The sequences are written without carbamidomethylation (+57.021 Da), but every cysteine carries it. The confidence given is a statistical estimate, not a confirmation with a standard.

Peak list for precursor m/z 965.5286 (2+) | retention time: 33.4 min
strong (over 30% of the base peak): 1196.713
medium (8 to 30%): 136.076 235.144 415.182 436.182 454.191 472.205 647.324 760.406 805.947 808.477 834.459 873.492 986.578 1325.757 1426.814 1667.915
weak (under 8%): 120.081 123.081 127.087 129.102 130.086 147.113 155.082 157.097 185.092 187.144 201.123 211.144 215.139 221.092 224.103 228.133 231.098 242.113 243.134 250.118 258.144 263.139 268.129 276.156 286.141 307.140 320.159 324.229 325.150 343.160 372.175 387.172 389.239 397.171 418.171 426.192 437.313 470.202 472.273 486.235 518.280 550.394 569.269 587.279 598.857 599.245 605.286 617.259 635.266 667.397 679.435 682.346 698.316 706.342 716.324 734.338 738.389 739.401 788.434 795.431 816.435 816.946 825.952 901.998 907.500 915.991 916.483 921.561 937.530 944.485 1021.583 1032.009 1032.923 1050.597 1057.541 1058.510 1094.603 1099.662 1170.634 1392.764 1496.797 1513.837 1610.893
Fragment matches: 1196.713 (y10); 1325.757 (y11); 873.492 (y7); 235.144 (a2); 805.947 (y14^2+); 760.406 (y6); 1667.915 (y15); 136.076 (Y immonium); 1426.814 (y12); 834.459 (y15^2+); 647.324 (y5); 986.578 (y8); 415.182 (PSTE internal); 1513.837 (y13); 263.139 (b2); 518.280 (y4); 1610.893 (y14); 242.113 (GPS internal); 598.857 (y10^2+); 147.113 (y1); 734.338 (b7); 320.159 (b3); 679.435 (PLLLLE internal); 276.156 (y2); 916.483 (a9); 389.239 (y3); 185.092 (PS internal); 155.082 (GP internal); 129.102 (y1-H2O); 716.324 (b7-H2O); 268.129 (PST-H2O internal); 215.139 (LE-CO internal); 1099.662 (y9); 915.991 (y16^2+); 343.160 (GPST internal); 127.087 (GP-CO internal); 224.103 (GPS-H2O internal); 258.144 (y2-H2O); 825.952 (y15-NH3^2+); 944.485 (b9); 1057.541 (b10); 231.098 (TE internal); 550.394 (PLLLL internal); 286.141 (PST internal); 1170.634 (b11); 486.235 (b5-H2O); 587.279 (b6-H2O); 437.313 (PLLL internal); 372.175 (LEE internal); 243.134 (LE internal); 324.229 (PLL internal); 211.144 (PL internal); 706.342 (a7); 1496.797 (y13-NH3); 605.286 (b6); 130.086 (y1-NH3); 157.097 (PS-CO internal); 221.092 (YG internal)
Likeliest peptide: VYGPSTEPLLLLEEIEK [high]
Mods: none
Formula: C89H144N18O29
Calculated monoisotopic mass: 1929.0347 Da
Precursor mass error: +4.1 ppm
Explained intensity: 76%
Taxon: Homo sapiens
Observed mass: 1929.043 Da

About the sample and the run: The biological source of the sample is Homo sapiens. Experimental condition: run type: fraction series; strain: HEK293; material: cells; fraction: 07. Protease for the digest: trypsin. Fragmentation was done with HCD.